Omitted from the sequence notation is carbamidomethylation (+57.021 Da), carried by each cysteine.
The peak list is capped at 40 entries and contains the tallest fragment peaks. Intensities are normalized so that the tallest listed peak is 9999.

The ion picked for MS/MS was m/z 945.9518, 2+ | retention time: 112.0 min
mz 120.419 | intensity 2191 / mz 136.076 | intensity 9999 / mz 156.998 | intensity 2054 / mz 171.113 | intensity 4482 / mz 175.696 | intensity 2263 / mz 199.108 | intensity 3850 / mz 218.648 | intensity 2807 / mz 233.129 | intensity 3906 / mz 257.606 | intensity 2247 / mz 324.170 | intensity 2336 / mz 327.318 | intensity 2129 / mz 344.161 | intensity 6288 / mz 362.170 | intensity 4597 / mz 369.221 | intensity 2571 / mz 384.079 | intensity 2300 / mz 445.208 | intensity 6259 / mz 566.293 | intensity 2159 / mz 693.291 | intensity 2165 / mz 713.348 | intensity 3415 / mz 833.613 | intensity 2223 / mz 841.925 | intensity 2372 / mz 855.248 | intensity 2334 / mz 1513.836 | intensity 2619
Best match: TPYTVTSVEEAHSLDLE [60%]; or something else [40%]
Matched peaks: y6 713.348, b2 199.108, b3 362.170, b3-H2O 344.161, b4-H2O 445.208, a2 171.113, imm Y 136.076

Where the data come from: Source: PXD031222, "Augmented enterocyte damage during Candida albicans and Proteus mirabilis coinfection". The study's record names Candida albicans and Proteus mirabilis HI4320. Sample details: strain: HI4320; medium: KBM cell culture medium; treatment: none (unconditioned medium); time: 5 h. Proteins were cut into peptides with trypsin. The experiment used Q Exactive HF as its mass spectrometer.